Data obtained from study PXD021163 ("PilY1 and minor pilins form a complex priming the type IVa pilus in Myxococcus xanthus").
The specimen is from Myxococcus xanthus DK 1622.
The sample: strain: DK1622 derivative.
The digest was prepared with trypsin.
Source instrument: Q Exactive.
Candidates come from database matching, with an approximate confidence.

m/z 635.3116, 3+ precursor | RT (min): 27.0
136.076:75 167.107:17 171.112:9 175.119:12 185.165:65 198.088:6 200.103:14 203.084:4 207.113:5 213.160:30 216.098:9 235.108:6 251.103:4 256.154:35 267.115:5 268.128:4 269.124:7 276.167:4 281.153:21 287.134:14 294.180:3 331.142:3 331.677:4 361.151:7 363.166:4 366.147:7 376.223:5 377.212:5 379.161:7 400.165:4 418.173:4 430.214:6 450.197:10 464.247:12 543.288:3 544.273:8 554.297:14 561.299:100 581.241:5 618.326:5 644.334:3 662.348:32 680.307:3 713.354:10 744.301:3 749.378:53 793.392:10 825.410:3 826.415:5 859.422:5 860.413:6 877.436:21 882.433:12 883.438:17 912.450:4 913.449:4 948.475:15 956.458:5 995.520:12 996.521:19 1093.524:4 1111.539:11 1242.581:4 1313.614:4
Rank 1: VIYSQAMYAQSTPSTTR - very high, 99%
Elemental formula: C82H130N22O28S
Precursor mass error: -0.8 ppm
Intensity explained: 77%
Cleavages seen: 14 of 16
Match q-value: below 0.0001
Protein: TIGR04551 family protein (MXAN_5931, Q1CZV5)
Residues: 596-612
Organism: Myxococcus xanthus
Measured neutral mass: 1902.913 Da
Order taken from the database: V1-I2, S4-Q5
Peak labels:
mz,ion
561.299,y5
136.076,imm. Y
185.165,a2
749.378,y7
662.348,b6
213.160,b2
281.153,y5^2+
877.436,y8
948.475,y9
200.103,internal-QA
287.134,internal-SQA
464.247,y4
175.119,y1
1111.539,y10
793.392,b7
450.197,internal-YSQA
216.098,internal-SQ
544.273,y5-NH3
379.161,internal-YSQ
366.147,internal-AMY
361.151,internal-YSQ-H2O
269.124,internal-SQA-H2O
860.413,y8-NH3
198.088,internal-SQ-H2O
235.108,internal-YA
430.214,y8-H2O^2+
376.223,b3
377.212,y3
859.422,y8-H2O
207.113,internal-YA-CO
956.458,b8
1313.614,y12
1242.581,b11
331.677,y6^2+
203.084,internal-AM
1093.524,y10-H2O
251.103,internal-YS
418.173,internal-SQAM
363.166,internal-YAQ
276.167,y2
331.142,internal-QAM
644.334,b6-H2O
543.288,y5-H2O